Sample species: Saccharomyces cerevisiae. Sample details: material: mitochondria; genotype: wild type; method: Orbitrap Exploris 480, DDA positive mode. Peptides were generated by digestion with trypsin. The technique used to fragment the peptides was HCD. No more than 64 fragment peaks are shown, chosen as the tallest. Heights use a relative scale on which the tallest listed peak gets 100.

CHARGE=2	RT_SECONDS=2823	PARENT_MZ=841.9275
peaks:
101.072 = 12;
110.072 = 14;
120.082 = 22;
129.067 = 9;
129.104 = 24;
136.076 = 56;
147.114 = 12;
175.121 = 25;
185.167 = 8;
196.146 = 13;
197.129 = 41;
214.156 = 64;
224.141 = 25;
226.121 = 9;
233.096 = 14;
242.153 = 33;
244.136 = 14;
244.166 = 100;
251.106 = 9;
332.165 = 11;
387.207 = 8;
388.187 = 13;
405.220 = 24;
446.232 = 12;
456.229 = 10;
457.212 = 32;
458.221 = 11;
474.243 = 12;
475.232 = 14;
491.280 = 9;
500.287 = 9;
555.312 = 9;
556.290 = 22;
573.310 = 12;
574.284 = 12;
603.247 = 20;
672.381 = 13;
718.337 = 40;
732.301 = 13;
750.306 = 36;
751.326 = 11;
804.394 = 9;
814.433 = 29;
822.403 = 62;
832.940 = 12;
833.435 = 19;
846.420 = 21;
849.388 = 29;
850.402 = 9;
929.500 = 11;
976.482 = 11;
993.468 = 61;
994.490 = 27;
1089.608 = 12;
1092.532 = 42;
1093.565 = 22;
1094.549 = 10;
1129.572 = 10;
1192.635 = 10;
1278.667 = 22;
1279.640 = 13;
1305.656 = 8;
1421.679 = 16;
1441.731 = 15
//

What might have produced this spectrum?
QLYSVVFQGSQSDPK 99%

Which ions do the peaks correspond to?
244.166 [y2] | 214.156 [a2] | 993.468 [y9] | 136.076 [immonium Y] | 1092.532 [y10] | 718.337 [y7] | 242.153 [b2] | 224.141 [b2-H2O] | 129.104 [y1-H2O] | 405.220 [b3] | 120.082 [immonium F] | 1421.679 [b13-H2O] | 388.187 [b3-NH3] | 672.381 [b6-H2O] | 474.243 [b4-H2O] | 101.072 [a1] | 147.114 [y1] | 574.284 [y5] | 446.232 [y4] | 573.310 [b5-H2O] | 251.106 [internal YS] | 387.207 [b3-H2O]